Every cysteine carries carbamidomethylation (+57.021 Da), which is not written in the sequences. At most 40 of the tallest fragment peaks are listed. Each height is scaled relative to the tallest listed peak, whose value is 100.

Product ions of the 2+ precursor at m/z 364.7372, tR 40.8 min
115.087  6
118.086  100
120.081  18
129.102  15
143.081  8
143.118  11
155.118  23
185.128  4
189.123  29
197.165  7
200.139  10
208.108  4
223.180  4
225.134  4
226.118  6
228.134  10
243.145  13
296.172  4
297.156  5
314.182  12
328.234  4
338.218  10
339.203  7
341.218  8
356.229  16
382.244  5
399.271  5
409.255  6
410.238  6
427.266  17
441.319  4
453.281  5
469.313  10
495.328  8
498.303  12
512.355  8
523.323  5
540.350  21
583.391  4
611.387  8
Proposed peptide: KNILAAV
Match confidence: 99%
Calculated mass: 727.4592 Da; Mass error: +0.9 ppm; Cleavages seen: 5 of 6; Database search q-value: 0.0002; Observed mass: 727.460 Da; Residues whose order the peaks leave open: K1-N2
Ion assignments: 118.086 [y1]; 189.123 [y2]; 243.145 [b2]; 356.229 [b3]; 469.313 [b4]; 540.350 [b5]; 611.387 [b6]; 225.134 [b2-H2O]; 226.118 [b2-NH3]; 338.218 [b3-H2O]; 339.203 [b3-NH3]; 523.323 [b5-NH3]; 328.234 [a3]; 441.319 [a4]; 512.355 [a5]; 583.391 [a6]; 115.087 [AA-CO internal]; 143.081 [AA internal]; 185.128 [LA internal]; 200.139 [NI-CO internal]; 228.134 [NI internal]; 341.218 [NIL internal]

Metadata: Sample origin: Synechococcus elongatus PCC 7942 = FACHB-805. Recorded for this sample: strain: PCC 7942; material: isolated thylakoid membranes; genotype: wild type; medium: BG11; treatment: growth light (40 µmol photons m-2 s-1); time: 14 days. Proteins were proteolysed with trypsin. Tandem mass spectra were obtained on Q Exactive.